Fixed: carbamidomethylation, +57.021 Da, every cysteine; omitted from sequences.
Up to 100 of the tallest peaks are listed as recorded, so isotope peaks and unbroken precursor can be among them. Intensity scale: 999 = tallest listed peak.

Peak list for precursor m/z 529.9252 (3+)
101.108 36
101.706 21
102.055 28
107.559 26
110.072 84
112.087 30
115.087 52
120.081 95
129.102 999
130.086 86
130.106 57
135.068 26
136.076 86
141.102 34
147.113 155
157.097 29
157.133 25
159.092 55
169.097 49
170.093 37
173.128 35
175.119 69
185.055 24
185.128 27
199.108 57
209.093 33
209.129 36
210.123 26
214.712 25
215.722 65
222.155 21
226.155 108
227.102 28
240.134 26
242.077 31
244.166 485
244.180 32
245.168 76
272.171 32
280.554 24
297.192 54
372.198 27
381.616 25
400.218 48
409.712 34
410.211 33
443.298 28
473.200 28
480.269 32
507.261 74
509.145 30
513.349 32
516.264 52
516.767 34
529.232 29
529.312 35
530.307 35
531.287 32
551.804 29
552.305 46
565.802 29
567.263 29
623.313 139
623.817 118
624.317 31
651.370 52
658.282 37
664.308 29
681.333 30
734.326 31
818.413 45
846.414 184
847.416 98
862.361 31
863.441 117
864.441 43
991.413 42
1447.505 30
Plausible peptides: no reliable match
Observed mass: 1586.754 Da

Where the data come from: Origin (species): Homo sapiens. Sample details: material: cultured cells (cell line). Analysis was carried out on Q Exactive HF.